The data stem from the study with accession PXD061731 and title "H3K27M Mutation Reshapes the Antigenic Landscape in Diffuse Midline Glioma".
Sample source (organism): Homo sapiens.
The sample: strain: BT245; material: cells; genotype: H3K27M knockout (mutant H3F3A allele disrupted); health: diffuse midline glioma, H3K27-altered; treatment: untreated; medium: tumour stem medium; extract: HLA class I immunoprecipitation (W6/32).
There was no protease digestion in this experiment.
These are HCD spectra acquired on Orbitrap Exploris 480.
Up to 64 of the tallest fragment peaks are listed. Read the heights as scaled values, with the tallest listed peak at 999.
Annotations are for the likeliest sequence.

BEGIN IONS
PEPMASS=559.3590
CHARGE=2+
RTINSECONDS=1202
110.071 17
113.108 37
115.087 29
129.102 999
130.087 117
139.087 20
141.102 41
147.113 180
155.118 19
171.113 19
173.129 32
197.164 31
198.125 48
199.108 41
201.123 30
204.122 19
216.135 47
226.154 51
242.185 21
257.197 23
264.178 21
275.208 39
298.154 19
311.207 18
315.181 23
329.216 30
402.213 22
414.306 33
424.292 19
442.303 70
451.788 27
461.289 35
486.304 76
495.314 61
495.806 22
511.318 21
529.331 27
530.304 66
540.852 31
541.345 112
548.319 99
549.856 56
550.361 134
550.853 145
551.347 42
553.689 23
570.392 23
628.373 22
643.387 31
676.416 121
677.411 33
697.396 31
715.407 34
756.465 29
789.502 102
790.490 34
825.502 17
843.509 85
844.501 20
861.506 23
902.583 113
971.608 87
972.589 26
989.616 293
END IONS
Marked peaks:
147.11 → y1
275.21 → y2
461.29 → y3
548.32 → y4
676.42 → y5
789.50 → y6
902.58 → y7
989.62 → y8
495.31 → y8^2+
216.14 → b2
329.22 → b3
442.30 → b4
570.39 → b5
843.51 → b7
971.61 → b8
486.30 → b8^2+
129.10 → y1-H2O
130.09 → y1-NH3
257.20 → y2-H2O
530.30 → y4-H2O
972.59 → y8-NH3
198.13 → b2-H2O
199.11 → b2-NH3
311.21 → b3-H2O
424.29 → b4-H2O
825.50 → b7-H2O
414.31 → a4
550.36 → precursor-H2O^2+
550.85 → precursor-NH3^2+
173.13 → internal SL-CO
201.12 → internal SL
242.19 → internal IK
315.18 → internal WK
402.21 → internal KSW
Matches: {"KSLIKSWKK": "99%"}
PTMs: none | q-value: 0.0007 | Measured neutral mass: 1116.703 Da